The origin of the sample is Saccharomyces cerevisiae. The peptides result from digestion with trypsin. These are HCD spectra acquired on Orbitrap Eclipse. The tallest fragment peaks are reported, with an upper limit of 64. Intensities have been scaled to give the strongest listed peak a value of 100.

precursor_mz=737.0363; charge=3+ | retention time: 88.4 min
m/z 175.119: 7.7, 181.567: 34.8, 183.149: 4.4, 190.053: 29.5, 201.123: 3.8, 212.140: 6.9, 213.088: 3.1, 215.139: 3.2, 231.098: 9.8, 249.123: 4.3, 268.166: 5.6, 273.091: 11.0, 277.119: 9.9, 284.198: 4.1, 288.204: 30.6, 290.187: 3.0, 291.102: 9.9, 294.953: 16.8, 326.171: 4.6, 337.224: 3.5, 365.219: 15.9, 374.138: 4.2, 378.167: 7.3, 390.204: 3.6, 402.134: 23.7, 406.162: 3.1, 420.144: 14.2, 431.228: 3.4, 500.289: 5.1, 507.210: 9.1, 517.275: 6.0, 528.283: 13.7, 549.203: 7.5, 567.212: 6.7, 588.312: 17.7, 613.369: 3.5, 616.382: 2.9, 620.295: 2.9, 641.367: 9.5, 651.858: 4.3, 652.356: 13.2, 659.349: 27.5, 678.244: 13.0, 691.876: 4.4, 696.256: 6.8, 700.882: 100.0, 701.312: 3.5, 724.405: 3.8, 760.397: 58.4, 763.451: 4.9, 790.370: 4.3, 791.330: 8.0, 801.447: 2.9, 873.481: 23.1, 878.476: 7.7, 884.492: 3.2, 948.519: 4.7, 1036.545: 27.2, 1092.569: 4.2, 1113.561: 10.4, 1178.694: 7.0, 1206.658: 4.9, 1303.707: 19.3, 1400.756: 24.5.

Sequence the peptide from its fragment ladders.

The precursor at m/z 737.0363, charge 3+, has a neutral mass of 2208.087 Da.

The y ladder begins at 19.018 (water plus a proton) and is read from the C-terminus:
y1 175.119: +156.101 = R
y2 288.204: +113.085 = L/I
y4 517.275: +229.071 = a gap consistent with D + N
y5 588.312: +71.037 = A
y6 659.349: +71.037 = A
y7 760.397: +101.048 = T
y8 873.481: +113.084 = L/I
y9 1036.545: +163.064 = Y
y? 1206.658: +170.113 = a gap consistent with A + V, or G + L/I
y? 1303.707: +97.049 = P
y? 1400.756: +97.049 = P
From the end of the y ladder to the whole peptide (MH+): 808.34 = a gap (residues unknown)

b-ion series, N-terminus onward, starting at 1.007 (a proton):
b1 190.053: +189.046 = M(+15.99) with the terminal +42.01
b2 291.102: +101.049 = T
b3 420.144: +129.042 = E
b4 567.212: +147.068 = F
b5 696.256: +129.044 = E

Across the two ladders, b 696.256 to the complement of y 1400.756: 113.09 = L/I

The steps fix (+42.01)-M(+15.99)TEFELPP[gap 170.113]YLTAA[gap 229.071]LR, where a mass stands for residues that they leave open. L stands for leucine or isoleucine, which have the same mass.

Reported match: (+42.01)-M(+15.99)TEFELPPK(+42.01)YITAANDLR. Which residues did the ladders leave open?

170.113: K(+42.01), 170.106 by calculation
229.071: ND, 229.070 by calculation
Whole peptide: calculated 2208.077 Da, measured 2208.087.

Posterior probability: 0.99
Peak assignments:
| m/z | ion |
|---|---|
| 175.119 | y1 |
| 190.053 | b1 |
| 213.088 | internal TE-H2O |
| 215.139 | internal IT |
| 231.098 | internal TE |
| 249.123 | internal EF-CO |
| 268.166 | internal PK(+42.01) |
| 273.091 | b2-H2O |
| 277.119 | internal EF |
| 288.204 | y2 |
| 291.102 | b2 |
| 365.219 | internal PPK(+42.01) |
| 378.167 | internal TEF |
| 390.204 | internal FEL |
| 402.134 | b3-H2O |
| 406.162 | internal EFE |
| 420.144 | b3 |
| 431.228 | internal PK(+42.01)Y |
| 507.210 | internal TEFE |
| 517.275 | y4 |
| 528.283 | internal PPK(+42.01)Y |
| 549.203 | b4-H2O |
| 567.212 | b4 |
| 588.312 | y5 |
| 641.367 | internal PPK(+42.01)YI |
| 652.356 | y11(2+) |
| 659.349 | y6 |
| 678.244 | b5-H2O |
| 691.876 | y12-H2O(2+) |
| 696.256 | b5 |
| 700.882 | y12(2+) |
| 760.397 | y7 |
| 791.330 | b6-H2O |
| 873.481 | y8 |
| 1036.545 | y9 |
| 1206.658 | y10 |
| 1303.707 | y11 |
| 1400.756 | y12 |